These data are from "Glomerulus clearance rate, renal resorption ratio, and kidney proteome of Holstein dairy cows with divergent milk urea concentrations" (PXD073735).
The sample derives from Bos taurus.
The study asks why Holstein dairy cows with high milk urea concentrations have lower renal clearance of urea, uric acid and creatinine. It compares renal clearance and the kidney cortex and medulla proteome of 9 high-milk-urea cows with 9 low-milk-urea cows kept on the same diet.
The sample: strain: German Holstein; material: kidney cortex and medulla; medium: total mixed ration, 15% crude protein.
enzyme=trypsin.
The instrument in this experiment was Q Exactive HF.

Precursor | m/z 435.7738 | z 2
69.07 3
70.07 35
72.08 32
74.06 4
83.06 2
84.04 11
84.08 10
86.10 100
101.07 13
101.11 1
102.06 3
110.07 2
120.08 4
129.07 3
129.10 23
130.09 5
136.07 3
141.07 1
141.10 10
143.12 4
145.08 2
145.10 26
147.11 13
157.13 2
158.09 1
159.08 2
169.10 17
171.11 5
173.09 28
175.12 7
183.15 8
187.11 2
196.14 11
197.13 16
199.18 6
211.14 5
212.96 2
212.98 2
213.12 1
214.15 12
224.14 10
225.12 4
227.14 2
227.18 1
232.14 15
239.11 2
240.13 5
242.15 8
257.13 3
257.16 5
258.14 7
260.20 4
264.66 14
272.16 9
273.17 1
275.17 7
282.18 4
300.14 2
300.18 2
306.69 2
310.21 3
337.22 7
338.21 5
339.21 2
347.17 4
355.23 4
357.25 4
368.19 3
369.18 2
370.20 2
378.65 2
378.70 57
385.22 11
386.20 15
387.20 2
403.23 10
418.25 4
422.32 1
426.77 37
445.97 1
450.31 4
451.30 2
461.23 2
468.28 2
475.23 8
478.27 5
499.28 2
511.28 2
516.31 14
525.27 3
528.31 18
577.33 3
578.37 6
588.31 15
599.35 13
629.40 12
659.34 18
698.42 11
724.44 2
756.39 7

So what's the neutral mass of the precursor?
The calculation (m/z − 1.00728) × 2 returns 869.533 Da.

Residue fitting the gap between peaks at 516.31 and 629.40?
The residue matching the gap of 113.09 is leucine or isoleucine (L/I), residue mass 113.08.

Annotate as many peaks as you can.
| m/z | ion |
|---|---|
| 147.11 | y_1 |
| 275.17 | y_2 |
| 403.23 | y_3 |
| 516.31 | y_4 |
| 629.40 | y_5 |
| 242.15 | b_2 |
| 355.23 | b_3 |
| 724.44 | b_6 |
| 129.10 | y_1-H2O |
| 130.09 | y_1-NH3 |
| 257.16 | y_2-H2O |
| 258.14 | y_2-NH3 |
| 385.22 | y_3-H2O |
| 386.20 | y_3-NH3 |
| 499.28 | y_4-NH3 |
| 306.69 | y_5-NH3 2+ |
| 224.14 | b_2-H2O |
| 225.12 | b_2-NH3 |
| 337.22 | b_3-H2O |
| 338.21 | b_3-NH3 |
| 450.31 | b_4-H2O |
| 451.30 | b_4-NH3 |
| 578.37 | b_5-H2O |
| 101.07 | a_1 |
| 214.15 | a_2 |
| 426.77 | p-H2O 2+ |
| 84.04 | Q-NH3 immonium |
| 84.08 | K-NH3 immonium |
| 86.10 | L/I immonium |
| 101.11 | K immonium |

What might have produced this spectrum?
QLLIQQK 98%
Likely also present: IPALQDGR, 2+, precursor 435.24. Ions: y_1 175.12, b_2 211.14, y_2 232.14, b_3 282.18, y_3 347.17, y_4 475.23, y_5 588.31, y_6 659.34